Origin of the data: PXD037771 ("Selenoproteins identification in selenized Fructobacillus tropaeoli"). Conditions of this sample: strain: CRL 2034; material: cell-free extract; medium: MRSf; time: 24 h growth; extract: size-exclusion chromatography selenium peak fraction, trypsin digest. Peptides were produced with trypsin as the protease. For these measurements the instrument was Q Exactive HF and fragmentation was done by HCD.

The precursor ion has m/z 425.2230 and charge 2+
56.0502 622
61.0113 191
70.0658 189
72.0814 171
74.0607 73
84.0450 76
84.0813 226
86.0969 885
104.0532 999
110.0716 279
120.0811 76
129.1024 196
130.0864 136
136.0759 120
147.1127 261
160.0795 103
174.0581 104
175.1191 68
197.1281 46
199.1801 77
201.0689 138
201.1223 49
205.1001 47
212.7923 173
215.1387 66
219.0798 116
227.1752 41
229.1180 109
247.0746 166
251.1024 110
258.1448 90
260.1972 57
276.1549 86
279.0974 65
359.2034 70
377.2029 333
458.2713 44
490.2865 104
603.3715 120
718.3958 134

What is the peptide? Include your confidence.
MDLITEK
Confidence: 99%

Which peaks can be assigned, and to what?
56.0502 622 ?
61.0113 191 ?
70.0658 189 ?
72.0814 171 ?
74.0607 73 imm. T
84.0450 76 imm. E-H2O
84.0813 226 imm. K-NH3
86.0969 885 imm. L/I
104.0532 999 imm. M
110.0716 279 ?
120.0811 76 ?
129.1024 196 y1-H2O
130.0864 136 y1-NH3
136.0759 120 ?
147.1127 261 y1
160.0795 103 ?
174.0581 104 ?
175.1191 68 ?
197.1281 46 internal IT-H2O
199.1801 77 internal LI-CO
201.0689 138 ?
201.1223 49 internal DL-CO
205.1001 47 ?
212.7923 173 ?
215.1387 66 internal IT
219.0798 116 a2
227.1752 41 internal LI
229.1180 109 internal DL
247.0746 166 b2
251.1024 110 ?
258.1448 90 y2-H2O
260.1972 57 ?
276.1549 86 y2
279.0974 65 ?
359.2034 70 ?
377.2029 333 y3
458.2713 44 ?
490.2865 104 y4
603.3715 120 y5
718.3958 134 y6